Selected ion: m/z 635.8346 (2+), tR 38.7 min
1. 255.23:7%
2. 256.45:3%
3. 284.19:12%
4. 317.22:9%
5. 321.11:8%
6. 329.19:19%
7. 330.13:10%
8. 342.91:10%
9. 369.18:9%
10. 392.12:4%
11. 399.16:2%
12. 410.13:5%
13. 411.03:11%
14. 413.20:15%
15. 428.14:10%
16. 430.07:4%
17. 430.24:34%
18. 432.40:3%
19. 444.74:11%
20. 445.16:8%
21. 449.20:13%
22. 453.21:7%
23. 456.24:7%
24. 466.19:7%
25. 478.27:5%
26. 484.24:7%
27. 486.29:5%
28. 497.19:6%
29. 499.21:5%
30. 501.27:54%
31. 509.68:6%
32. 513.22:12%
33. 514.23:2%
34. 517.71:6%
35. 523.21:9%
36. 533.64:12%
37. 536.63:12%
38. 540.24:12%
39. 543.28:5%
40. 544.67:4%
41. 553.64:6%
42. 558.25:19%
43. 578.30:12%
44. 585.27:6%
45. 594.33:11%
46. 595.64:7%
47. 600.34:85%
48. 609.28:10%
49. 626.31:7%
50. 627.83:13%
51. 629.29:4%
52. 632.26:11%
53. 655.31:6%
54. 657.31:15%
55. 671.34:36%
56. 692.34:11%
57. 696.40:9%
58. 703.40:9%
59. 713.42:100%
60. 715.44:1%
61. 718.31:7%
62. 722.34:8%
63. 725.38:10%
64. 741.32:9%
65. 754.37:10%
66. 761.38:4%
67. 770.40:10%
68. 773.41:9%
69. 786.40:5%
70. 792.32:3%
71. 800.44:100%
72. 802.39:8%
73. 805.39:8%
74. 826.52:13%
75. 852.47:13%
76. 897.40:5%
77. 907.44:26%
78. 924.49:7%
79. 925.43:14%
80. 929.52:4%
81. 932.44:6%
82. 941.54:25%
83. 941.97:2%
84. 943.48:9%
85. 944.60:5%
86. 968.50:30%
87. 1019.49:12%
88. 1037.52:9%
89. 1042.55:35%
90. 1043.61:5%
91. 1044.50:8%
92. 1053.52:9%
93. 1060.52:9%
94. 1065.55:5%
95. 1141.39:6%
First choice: GGNTDILVATPGR (confidence 99%)
Mods: none | Elemental formula: C53H91N17O19 | Bond coverage: 7 of 12 | Observed mass: 1269.655 Da
Peak identities: y3 at 329.19, b5-NH3 at 428.14, y4 at 430.24, b5 at 445.16, y5-NH3 at 484.24, y5 at 501.27, b6-H2O at 540.24, b6 at 558.25, y6 at 600.34, b7 at 671.34, y7-NH3 at 696.40, y7 at 713.42, b8 at 770.40, y8 at 826.52, b10-H2O at 924.49, y9 at 941.54

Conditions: Cleavage enzyme: trypsin. Instrument = timsTOF Pro.